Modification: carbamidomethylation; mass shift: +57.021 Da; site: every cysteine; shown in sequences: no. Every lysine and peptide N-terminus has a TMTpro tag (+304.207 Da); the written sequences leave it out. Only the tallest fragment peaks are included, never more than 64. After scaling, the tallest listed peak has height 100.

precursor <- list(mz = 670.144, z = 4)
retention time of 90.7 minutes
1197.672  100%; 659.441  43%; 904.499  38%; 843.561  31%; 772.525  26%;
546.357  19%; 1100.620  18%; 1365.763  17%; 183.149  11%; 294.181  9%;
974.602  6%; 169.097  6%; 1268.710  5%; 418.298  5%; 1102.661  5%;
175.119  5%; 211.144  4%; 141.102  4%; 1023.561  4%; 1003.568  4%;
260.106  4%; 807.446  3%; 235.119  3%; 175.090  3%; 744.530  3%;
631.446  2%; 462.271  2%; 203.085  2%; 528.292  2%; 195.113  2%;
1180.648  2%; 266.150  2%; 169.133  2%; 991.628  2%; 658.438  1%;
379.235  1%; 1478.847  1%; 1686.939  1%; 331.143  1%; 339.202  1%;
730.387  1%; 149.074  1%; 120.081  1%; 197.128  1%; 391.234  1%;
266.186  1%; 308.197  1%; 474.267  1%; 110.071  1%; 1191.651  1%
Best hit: IQLIAMQPIPAPPVPHPVLADR
P(correct): 99%
Runners-up: none found
Molecular formula: C118[13C]7H206N30[15N]2O30S; Share of listed intensity explained: 97%; Bonds covered: 17 of 21; Measured neutral mass: 2676.547 Da; Stretches of unproven order: H16-V18, L19-D21
Fragment assignments: y1 = 175.119, y4 = 474.267, y7 = 807.446, y8 = 904.499, y9 = 1003.568, y10 = 1100.620, y11 = 1197.672, y12 = 1268.710, y13 = 1365.763, y14 = 1478.847, b1 = 418.298, b2 = 546.357, b3 = 659.441, b4 = 772.525, b5 = 843.561, b6 = 974.602, b7 = 1102.661, y11-NH3 = 1180.648, y16-NH3 = 1686.939, a3 = 631.446, a4 = 744.530, int(PA-CO) = 141.102, int(PA) = 169.097, int(PV-CO) = 169.133, int(AM-CO) = 175.090, int(PI-CO) = 183.149, int(PP) = 195.113, int(PV) = 197.128, int(AM) = 203.085, int(PI) = 211.144, int(PH) = 235.119, int(MQ) = 260.106, int(PAP) = 266.150, int(PPV) = 294.181, int(PIP) = 308.197, int(AMQ) = 331.143, int(QPI) = 339.202, int(PIPA) = 379.235, int(PPVP) = 391.234, int(PAPPV) = 462.271, int(PPVPH) = 528.292, imm. H = 110.071

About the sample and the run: Taxonomy: Rattus norvegicus. Digestion was done with trypsin. Instrument for these spectra: Q Exactive HF.